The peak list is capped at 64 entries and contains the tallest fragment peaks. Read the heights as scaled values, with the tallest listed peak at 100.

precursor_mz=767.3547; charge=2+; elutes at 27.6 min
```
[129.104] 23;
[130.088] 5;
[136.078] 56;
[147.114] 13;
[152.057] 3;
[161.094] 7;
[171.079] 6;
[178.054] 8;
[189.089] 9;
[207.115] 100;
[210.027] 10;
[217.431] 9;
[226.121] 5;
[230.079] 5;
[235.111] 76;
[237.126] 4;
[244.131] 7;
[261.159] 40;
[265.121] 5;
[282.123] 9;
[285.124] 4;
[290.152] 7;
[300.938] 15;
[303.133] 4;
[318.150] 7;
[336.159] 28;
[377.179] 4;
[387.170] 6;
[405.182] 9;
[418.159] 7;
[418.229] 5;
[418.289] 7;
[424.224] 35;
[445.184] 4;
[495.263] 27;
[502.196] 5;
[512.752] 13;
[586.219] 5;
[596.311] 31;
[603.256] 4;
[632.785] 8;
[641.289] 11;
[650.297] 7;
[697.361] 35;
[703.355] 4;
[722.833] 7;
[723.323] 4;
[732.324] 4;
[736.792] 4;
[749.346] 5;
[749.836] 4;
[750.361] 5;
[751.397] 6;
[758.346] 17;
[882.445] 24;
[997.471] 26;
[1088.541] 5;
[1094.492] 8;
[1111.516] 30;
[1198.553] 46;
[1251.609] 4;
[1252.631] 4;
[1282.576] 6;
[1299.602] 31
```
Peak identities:
147.114 y1
261.159 y2
424.224 y3
495.263 y4
596.311 y5
697.361 y6
882.445 y8
997.471 y9
1111.516 y10
1198.553 y11
1299.602 y12
650.297 y12 2+
235.111 b2
336.159 b3
129.104 y1-H2O
130.088 y1-NH3
244.131 y2-NH3
1094.492 y10-NH3
1282.576 y12-NH3
722.833 y13-H2O 2+
723.323 y13-NH3 2+
318.150 b3-H2O
405.182 b4-H2O
207.115 a2
758.346 parent-H2O 2+
161.094 int. TS-CO
171.079 int. TS-H2O
189.089 int. TS
230.079 int. ND
237.126 int. YT-CO
265.121 int. YT
285.124 int. TSN-H2O
303.133 int. TSN
418.159 int. TSND
136.078 Imm-Y
Assignment: AYTSNDNATTAYNK [high, 99%]
Mods: none
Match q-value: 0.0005
Termini: one end was not made by the enzyme
Residues the ladder does not order: A1-Y2, N7-A8

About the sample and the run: Recorded for this sample: material: bacterial cells; medium: meat simulation medium; time: exponential growth phase. The enzyme used for digestion was trypsin. Fragment spectra were generated by HCD and measured on Q Exactive HF-X.